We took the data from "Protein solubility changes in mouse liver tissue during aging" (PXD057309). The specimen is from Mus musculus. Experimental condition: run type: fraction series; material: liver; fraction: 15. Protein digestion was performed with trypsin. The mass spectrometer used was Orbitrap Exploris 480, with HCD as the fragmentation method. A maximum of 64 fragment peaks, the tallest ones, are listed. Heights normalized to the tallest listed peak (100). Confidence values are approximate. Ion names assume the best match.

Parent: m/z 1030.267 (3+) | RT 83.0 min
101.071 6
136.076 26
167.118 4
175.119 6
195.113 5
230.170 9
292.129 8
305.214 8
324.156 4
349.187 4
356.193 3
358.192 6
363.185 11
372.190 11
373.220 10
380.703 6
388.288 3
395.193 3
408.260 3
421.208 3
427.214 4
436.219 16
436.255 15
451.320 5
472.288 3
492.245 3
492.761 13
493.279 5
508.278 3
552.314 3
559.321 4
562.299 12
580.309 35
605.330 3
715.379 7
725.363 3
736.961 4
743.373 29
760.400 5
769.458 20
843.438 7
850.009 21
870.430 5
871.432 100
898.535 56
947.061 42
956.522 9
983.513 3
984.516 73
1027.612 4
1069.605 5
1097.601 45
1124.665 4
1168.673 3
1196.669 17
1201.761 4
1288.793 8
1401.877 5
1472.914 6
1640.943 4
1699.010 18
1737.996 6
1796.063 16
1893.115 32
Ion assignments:
175.119 y1
373.220 y3
472.288 y4
559.321 y5
769.458 y7
1201.761 y8
1288.793 y9
1401.877 y10
1472.914 y11
736.961 y11^2+
1699.010 y13
850.009 y13^2+
1796.063 y14
898.535 y14^2+
1893.115 y15
947.061 y15^2+
436.255 b1
493.279 b2
580.309 b3
743.373 b4
871.432 b5
984.516 b6
1097.601 b7
1196.669 b8
356.193 y3-NH3
562.299 b3-H2O
725.363 b4-H2O
408.260 a1
552.314 a3
715.379 a4
843.438 a5
956.522 a6
1069.605 a7
1168.673 a8
167.118 int PP-CO
195.113 int PP
292.129 int YQ
324.156 int PPE
395.193 int PPEA
421.208 int PPPE
492.245 int SYQL
508.278 int PPEAL
605.330 int PPPEAL
101.071 immonium Q
136.076 immonium Y
305.214 cleaved tag
Best match: (+304.21)-MGSYQLLVPPPEALSK(+304.21)PLSVPTR
Est. probability: 0.99
Next best: none
PTMs: a TMTpro tag on the N-terminus and a TMTpro tag on K16
Calculated mass: 3087.7652 Da
Matched intensity: 86%
Backbone bonds with an ion: 19 of 22
From protein: Alanine--glyoxylate aminotransferase (Agxt, O35423)
Residues: 23-45
Organism: Mus musculus
Precursor neutral mass: 3087.779 Da
Order not fixed by the main ion series: P11-E12, P17-L18, P21-T22